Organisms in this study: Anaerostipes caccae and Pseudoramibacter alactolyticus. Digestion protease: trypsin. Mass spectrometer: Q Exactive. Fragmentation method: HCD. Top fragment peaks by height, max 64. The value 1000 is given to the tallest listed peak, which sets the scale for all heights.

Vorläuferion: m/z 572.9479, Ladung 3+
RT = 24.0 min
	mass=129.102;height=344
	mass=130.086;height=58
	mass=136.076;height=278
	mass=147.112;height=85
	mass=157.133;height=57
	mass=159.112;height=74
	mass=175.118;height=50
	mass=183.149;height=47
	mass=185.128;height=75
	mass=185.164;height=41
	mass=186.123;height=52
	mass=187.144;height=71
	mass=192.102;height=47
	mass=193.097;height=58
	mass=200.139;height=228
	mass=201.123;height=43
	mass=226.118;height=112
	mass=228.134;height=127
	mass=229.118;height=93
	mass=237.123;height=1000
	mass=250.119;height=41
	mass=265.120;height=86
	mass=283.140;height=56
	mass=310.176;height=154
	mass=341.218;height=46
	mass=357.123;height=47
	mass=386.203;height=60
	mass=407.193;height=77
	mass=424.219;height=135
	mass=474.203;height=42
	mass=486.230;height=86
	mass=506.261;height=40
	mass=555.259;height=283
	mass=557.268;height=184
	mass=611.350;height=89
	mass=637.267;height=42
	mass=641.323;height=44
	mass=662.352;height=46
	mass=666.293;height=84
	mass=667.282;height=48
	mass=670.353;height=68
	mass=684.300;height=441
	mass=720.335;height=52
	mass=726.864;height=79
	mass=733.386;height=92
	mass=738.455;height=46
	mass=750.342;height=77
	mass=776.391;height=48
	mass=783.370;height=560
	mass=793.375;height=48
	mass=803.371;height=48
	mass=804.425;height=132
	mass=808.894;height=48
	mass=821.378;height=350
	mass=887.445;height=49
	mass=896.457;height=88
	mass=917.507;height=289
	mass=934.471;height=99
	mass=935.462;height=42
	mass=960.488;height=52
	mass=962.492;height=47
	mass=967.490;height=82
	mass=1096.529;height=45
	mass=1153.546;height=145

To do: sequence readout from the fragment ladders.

Precursor (3+) at m/z 572.9479: neutral mass 1715.822 Da.

y ladder as read from the C-terminus, with water plus a proton (19.018) as the base:
y1 147.112: +128.094 = K
y2 310.176: +163.064 = Y
y3 424.219: +114.043 = N
y4 555.259: +131.040 = M
y5 684.300: +129.041 = E
y6 783.370: +99.070 = V
y7 896.457: +113.087 = L/I
y8 967.490: +71.033 = A
y9 1096.529: +129.039 = E
y10 1153.546: +57.017 = G
Gap between the last y ion and the whole peptide (MH+): 563.28 = an unread stretch

From the N-terminus, the b series, with one proton (1.007) as its origin:
b2 265.120: +264.113 = a gap that could be T + Y
b(n) 750.342: +485.222 = an unread stretch
b(n) 821.378: +71.036 = A
b(n) 934.471: +113.093 = L/I

b 265.120 plus y 1153.546 differs from the neutral mass plus two protons by 299.17 = a gap that could be L/I + W

From these steps alone: (264.113 Da)(299.17 Da)GEALVEMNYK. Any L could be I.

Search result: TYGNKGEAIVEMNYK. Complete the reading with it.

The gap of 264.113 is TY, calculated 264.111.
The gap of 299.17 is GNK, calculated 299.159.
The peptide's calculated mass is 1715.819 Da.

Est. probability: 99%
Identified fragments: y1-H2O+ at 129.102; y1-NH3+ at 130.086; imm. Y at 136.076; y1+ at 147.112; int(AI-CO) at 157.133; int(AI) at 185.128; int(KG) at 186.123; int(VE-CO) at 201.123; int(VE) at 229.118; a2+ at 237.123; b2+ at 265.120; y2+ at 310.176; int(KGEA) at 386.203; y3-NH3+ at 407.193; y3+ at 424.219; int(VEMN) at 474.203; y4+ at 555.259; y11++ at 641.323; y5-H2O+ at 666.293; y5-NH3+ at 667.282; y5+ at 684.300; y13++ at 726.864; b7+ at 750.342; y6+ at 783.370; b8-H2O+ at 803.371; b8+ at 821.378; y7+ at 896.457; b9+ at 934.471; y8+ at 967.490; y9+ at 1096.529; y10+ at 1153.546